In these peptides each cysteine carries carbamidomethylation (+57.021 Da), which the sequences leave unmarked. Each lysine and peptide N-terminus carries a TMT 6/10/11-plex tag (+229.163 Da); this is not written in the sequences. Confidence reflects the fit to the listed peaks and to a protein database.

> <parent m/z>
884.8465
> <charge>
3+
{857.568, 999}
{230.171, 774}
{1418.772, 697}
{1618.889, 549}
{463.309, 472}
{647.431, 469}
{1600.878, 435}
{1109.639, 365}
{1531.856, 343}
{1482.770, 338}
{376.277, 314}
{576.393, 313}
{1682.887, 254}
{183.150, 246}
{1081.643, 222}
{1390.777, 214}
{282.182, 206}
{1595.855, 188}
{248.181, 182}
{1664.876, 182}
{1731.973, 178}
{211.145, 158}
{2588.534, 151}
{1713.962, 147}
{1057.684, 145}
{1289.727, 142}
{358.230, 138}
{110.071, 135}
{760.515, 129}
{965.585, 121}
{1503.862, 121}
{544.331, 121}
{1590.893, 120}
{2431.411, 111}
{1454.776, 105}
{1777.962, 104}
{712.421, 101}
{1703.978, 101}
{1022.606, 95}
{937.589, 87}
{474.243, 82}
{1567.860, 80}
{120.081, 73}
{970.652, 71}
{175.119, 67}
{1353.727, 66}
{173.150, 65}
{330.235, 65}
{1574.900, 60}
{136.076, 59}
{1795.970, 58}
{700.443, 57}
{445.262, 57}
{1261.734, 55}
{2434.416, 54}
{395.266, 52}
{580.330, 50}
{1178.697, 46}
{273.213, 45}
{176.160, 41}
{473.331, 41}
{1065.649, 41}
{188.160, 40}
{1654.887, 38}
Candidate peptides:
1. QSYKGSPM[Oxidation]EISLPIALSK, probability 0.99
Mods: oxidation on M8; Monoisotopic mass: 2651.5177 Da; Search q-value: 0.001; Protein match: Leukotriene A-4 hydrolase (LTA4H, P09960); Organism: Homo sapiens; Precursor neutral mass: 2651.518 Da
Peak identities: [(136.08, "imm Y"), (183.15, "int LP-CO"), (211.15, "int LP"), (230.17, "cleaved tag"), (282.18, "int PIA"), (330.24, "a1"), (358.23, "b1"), (376.28, "y1"), (395.27, "int LPIA"), (445.26, "b2"), (463.31, "y2"), (576.39, "y3"), (580.33, "a3"), (647.43, "y4"), (760.52, "y5"), (857.57, "y6"), (937.59, "a4"), (965.59, "b4"), (970.65, "y7"), (1022.61, "b5"), (1057.68, "y8"), (1081.64, "a6"), (1109.64, "b6"), (1289.73, "b8-CH4SO"), (1353.73, "b8"), (1418.77, "b9-CH4SO"), (1454.78, "a9"), (1482.77, "b9"), (1531.86, "b10-CH4SO"), (1567.86, "a10"), (1595.86, "b10"), (1618.89, "b11-CH4SO"), (1654.89, "a11"), (1664.88, "b11-H2O"), (1682.89, "b11"), (1731.97, "b12-CH4SO"), (1777.96, "b12-H2O"), (1795.97, "b12")]

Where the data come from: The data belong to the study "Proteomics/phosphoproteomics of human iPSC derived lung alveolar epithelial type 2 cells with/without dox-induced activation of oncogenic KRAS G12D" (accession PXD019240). The sample was prepared from Homo sapiens. Conditions of this sample: strain: iPSC line with NKX2-1 GFP and SFTPC tdTomato reporters; material: iPSC-derived alveolar epithelial type 2 cells; genotype: doxycycline-inducible KRAS G12D in AAVS1; extract: whole proteome; tmt mix: doxycycline vs vehicle. Enzyme: trypsin. The measurements were made on Q Exactive HF-X. Where isotope peaks gave a fragment's charge, it was converted to its singly charged m/z.